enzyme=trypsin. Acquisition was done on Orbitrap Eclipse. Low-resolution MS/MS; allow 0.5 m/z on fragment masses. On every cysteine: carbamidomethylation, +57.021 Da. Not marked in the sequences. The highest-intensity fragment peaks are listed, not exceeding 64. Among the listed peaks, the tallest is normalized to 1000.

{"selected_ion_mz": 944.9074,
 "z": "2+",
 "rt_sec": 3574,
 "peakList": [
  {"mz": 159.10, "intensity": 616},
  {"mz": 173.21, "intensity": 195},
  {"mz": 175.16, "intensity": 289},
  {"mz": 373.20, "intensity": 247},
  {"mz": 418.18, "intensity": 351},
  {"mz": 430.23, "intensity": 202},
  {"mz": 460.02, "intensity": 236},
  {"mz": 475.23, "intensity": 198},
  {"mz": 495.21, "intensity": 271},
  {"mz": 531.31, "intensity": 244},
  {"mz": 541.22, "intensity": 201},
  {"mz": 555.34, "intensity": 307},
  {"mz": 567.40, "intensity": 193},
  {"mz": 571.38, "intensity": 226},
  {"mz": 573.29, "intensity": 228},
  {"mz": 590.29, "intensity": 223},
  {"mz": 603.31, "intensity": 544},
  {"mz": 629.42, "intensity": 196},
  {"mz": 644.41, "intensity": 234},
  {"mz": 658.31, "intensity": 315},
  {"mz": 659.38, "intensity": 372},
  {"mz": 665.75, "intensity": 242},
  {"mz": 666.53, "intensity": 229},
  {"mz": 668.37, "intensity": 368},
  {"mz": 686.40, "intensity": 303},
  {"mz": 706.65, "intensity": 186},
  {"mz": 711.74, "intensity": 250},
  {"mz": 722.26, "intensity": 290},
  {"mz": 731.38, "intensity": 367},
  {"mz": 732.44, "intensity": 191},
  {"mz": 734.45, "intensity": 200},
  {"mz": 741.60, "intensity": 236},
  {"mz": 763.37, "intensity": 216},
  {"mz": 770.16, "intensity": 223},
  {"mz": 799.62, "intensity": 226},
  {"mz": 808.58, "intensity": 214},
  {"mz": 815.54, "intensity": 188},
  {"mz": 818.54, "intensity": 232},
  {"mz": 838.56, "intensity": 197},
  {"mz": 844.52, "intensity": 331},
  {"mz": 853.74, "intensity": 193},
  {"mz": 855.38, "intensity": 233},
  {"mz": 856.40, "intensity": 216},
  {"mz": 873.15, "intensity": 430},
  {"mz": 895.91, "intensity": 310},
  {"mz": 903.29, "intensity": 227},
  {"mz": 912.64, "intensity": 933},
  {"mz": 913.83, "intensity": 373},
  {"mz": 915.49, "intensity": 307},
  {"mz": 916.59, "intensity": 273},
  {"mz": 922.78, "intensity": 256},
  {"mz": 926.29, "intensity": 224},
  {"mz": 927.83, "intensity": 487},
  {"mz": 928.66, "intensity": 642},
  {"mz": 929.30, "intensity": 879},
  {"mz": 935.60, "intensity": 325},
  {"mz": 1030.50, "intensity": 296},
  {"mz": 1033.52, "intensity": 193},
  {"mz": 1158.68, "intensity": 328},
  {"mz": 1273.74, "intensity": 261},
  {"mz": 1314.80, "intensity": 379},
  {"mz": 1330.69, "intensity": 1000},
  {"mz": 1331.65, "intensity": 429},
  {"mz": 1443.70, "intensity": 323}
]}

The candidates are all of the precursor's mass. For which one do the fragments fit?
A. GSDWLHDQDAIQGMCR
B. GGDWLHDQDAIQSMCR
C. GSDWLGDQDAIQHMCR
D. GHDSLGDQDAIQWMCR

C - GSDWLGDQDAIQHMCR.

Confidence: confident
Marked peaks: 175.16 (y1 +R), 603.31 (y4 +HMC), 844.52 (y6 +IQ), 915.49 (y7 +A), 1030.50 (y8 +D), 1158.68 (y9 +Q), 1273.74 (y10 +D), 1330.69 (y11 +G), 665.75 (y11 2+), 1443.70 (y12 +L), 815.54 (y13 2+ +W), 873.15 (y14 2+ +D), 541.22 (b5-H2O), 531.31 (a5), 731.38 (y5 or b7), 159.10 (Imm-W), 1331.65 (y11 M+1)